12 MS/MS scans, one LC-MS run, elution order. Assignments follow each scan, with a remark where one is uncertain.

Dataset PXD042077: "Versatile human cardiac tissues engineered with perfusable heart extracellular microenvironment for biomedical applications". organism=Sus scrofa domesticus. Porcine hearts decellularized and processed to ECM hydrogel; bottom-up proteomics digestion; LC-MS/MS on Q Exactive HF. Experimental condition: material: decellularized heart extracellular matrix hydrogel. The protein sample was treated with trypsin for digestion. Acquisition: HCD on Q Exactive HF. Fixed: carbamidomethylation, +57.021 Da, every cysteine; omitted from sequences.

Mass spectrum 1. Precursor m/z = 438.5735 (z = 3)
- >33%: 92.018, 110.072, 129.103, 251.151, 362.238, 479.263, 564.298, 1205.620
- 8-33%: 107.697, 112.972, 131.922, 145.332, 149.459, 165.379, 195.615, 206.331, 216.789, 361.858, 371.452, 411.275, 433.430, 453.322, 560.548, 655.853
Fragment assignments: 479.26 y9^2
Likeliest peptide: KEVVLEPGASER
Certainty: 50%
Alternative assignments: something else, 50%

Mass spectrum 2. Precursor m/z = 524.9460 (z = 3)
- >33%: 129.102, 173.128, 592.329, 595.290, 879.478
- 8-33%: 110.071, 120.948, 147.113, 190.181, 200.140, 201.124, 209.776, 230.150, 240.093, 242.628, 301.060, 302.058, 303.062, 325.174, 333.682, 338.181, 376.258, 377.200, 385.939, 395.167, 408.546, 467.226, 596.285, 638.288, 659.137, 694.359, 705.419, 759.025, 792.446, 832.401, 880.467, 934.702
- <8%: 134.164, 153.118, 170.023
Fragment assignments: 147.11 y1, 376.26 y3, 592.33 y5, 705.42 y6, 792.45 y7, 879.48 y8, 201.12 b2, 338.18 b3, 467.23 b4, 595.29 b5, 694.36 b6, 129.10 y1-18, 173.13 a2, 230.15 int(TK), 395.17 int(HEQ), 110.07 H immonium
Likeliest peptide: SIHEQVSSISETKK
Certainty: 99%
Order not fixed by the main ion series: S1-I2, S10-E11, T12-K13

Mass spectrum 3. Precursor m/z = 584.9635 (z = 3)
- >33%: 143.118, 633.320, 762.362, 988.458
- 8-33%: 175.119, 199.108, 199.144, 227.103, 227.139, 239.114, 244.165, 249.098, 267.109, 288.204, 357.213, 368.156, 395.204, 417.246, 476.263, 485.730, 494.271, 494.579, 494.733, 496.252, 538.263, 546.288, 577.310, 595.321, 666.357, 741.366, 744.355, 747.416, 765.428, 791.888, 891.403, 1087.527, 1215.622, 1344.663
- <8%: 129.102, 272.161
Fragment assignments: no ion series assigned
Likeliest peptide: unassigned

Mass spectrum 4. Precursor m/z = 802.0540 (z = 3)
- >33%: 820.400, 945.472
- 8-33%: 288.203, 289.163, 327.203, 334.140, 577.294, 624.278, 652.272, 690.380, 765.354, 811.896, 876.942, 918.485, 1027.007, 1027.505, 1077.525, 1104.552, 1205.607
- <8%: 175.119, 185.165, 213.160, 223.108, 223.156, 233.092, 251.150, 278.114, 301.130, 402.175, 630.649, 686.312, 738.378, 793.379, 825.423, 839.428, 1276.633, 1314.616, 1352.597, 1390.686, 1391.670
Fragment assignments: 175.12 y1, 288.20 y2, 738.38 y6, 839.43 y7, 1027.51 y9, 820.40 y14^2, 876.94 y15^2, 945.47 y16^2, 1027.01 y17^2, 1077.53 y18^2, 652.27 b5, 765.35 b6, 233.09 b2-18, 334.14 b3-18, 223.11 a2, 624.28 a5, 223.16 int(HI-28), 251.15 int(HI), 301.13 int(YH), 402.18 int(TYH)
Likeliest peptide: YSTYHIPTREETSTSYAELR
Certainty: 99%
Order not fixed by the main ion series: Y1-S2, P7-E11, T12-S13, S15-E18
Likely co-fragmented peptide: VLNATGEEVIQQSSK (2+), giving 213.16 b2, 327.20 b3, 577.29 y5, 690.38 y6, 918.49 y8, 1104.55 y10, 1205.61 y11, 1276.63 y12, 1390.69 y13

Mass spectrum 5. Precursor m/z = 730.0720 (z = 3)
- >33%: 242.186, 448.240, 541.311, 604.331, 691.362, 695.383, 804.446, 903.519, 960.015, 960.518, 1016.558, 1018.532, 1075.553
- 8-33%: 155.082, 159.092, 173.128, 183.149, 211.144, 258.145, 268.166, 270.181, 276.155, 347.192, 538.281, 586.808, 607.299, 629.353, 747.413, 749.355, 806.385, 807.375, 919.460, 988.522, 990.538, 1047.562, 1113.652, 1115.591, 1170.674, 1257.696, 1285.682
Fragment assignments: no ion series assigned
Likeliest peptide: none found

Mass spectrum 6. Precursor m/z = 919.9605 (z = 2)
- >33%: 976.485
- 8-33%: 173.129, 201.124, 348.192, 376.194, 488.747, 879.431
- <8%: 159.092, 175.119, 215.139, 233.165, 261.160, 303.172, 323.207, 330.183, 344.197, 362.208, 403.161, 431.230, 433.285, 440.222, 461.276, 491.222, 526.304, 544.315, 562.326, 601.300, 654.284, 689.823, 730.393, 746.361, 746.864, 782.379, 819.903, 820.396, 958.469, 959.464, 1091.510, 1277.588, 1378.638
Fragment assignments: 175.12 y1, 376.19 y4, 491.22 y5, 654.28 y6, 782.38 y7, 879.43 y8, 440.22 y8^2, 976.49 y9, 488.75 y9^2, 1091.51 y10, 1277.59 y11, 1378.64 y12, 689.82 y12^2, 746.36 y13^2, 819.90 y14^2, 201.12 b2, 348.19 b3, 461.28 b4, 562.33 b5, 958.47 y9-18, 959.46 y9-17, 330.18 b3-18, 544.32 b5-18, 730.39 b6-18, 173.13 a2, 433.29 a4, 215.14 int(LT), 233.17 int(IF-28), 261.16 int(IF), 323.21 int(PPK), 344.20 int(FLT-18), 362.21 int(FLT), 403.16 int(TWD), 601.30 int(PPKYD), 159.09 W immonium, 746.86 y13^2 iso1
Likeliest peptide: SIFLTWDPPKYDGGSR
Certainty: 99%
Order not fixed by the main ion series: S1-I2, G13-S15

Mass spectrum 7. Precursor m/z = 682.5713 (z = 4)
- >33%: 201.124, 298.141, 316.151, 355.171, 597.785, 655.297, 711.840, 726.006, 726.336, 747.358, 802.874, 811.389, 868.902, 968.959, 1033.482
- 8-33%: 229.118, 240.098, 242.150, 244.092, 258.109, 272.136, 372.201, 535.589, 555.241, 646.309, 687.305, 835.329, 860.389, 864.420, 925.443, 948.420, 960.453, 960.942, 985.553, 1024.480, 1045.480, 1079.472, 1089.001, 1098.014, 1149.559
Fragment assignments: no ion series assigned
Likeliest peptide: not identified

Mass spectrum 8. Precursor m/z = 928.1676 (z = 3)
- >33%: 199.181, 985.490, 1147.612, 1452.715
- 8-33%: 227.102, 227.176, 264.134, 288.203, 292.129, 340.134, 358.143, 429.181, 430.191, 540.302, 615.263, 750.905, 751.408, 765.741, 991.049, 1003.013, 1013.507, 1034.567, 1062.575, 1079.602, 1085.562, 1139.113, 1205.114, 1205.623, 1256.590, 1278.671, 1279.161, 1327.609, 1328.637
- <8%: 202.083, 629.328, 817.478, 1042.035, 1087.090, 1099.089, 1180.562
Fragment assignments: 1079.60 y10, 540.30 y10^2, 991.05 y18^2, 1034.57 y19^2, 1099.09 y20^2, 1147.61 y21^2, 1205.11 y22^2, 1278.67 y23^2, 227.18 b2, 1062.58 y10-17, 1139.11 y21-17^2, 199.18 a2, 227.10 int(PE), 264.13 int(QY-28), 292.13 int(QY), 1205.62 y22^2 iso1, 1279.16 y23^2 iso1
Likeliest peptide: LLFDPESGQYVEVLLPPSPSVPSRR
Certainty: 90%
Order not fixed by the main ion series: G8-L15, P16-R25

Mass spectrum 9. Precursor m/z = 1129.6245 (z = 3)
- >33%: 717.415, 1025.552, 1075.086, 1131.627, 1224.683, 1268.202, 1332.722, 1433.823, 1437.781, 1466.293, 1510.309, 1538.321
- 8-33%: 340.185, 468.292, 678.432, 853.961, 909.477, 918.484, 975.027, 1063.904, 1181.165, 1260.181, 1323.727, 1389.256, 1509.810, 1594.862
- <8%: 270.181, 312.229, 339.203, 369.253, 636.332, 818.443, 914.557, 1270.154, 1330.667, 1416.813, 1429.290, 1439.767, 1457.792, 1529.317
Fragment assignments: 468.29 y4, 678.43 y6, 1433.82 y14, 717.42 y14^2, 818.44 y16^2, 853.96 y17^2, 918.48 y18^2, 975.03 y19^2, 1025.55 y20^2, 1075.09 y21^2, 1131.63 y22^2, 1181.17 y23^2, 1224.68 y24^2, 1268.20 y25^2, 1332.72 y26^2, 1389.26 y27^2, 1437.78 y28^2, 1466.29 y29^2, 1509.81 y30^2, 1538.32 y31^2, 1594.86 y32^2, 312.23 b3, 369.25 b4, 914.56 y8-17, 909.48 y18-18^2, 1457.79 y29-17^2, 1529.32 y31-18^2, 270.18 int(VLG), 340.19 int(PLE), 1510.31 y30^2 iso1
Likeliest peptide: VVLGSGPLESSVLVTIEASDSGTGSIPRPIPPVR
Certainty: 99%
Order not fixed by the main ion series: S19-D20, S21-R28, P29-I30, P31-R34

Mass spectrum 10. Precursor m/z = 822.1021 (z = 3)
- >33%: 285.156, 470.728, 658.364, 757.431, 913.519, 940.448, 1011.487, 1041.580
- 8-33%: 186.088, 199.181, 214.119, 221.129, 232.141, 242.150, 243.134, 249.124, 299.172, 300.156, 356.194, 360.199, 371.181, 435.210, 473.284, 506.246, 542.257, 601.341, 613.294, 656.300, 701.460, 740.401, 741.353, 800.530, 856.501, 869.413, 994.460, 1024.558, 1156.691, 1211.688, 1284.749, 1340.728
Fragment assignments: no ion series assigned
Likeliest peptide: unknown

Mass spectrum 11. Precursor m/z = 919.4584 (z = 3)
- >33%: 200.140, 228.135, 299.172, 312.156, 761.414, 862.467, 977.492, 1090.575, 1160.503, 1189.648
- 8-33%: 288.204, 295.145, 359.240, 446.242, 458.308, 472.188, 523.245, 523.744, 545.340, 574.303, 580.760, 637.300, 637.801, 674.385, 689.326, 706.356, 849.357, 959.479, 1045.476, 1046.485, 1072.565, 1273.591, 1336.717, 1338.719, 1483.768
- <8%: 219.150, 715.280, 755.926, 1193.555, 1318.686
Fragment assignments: no ion series assigned
Likeliest peptide: no confident match

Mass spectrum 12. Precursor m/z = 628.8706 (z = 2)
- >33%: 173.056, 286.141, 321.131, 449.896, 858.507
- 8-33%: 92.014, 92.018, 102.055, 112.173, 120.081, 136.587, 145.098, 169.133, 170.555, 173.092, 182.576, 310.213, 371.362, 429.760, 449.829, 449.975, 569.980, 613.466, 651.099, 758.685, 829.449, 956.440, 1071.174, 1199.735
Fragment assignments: 858.51 y8, 429.76 y8^2, 286.14 b3
Likeliest peptide: TPSLAKAIAAWK
Certainty: 60%
Alternative assignments: something else, 40%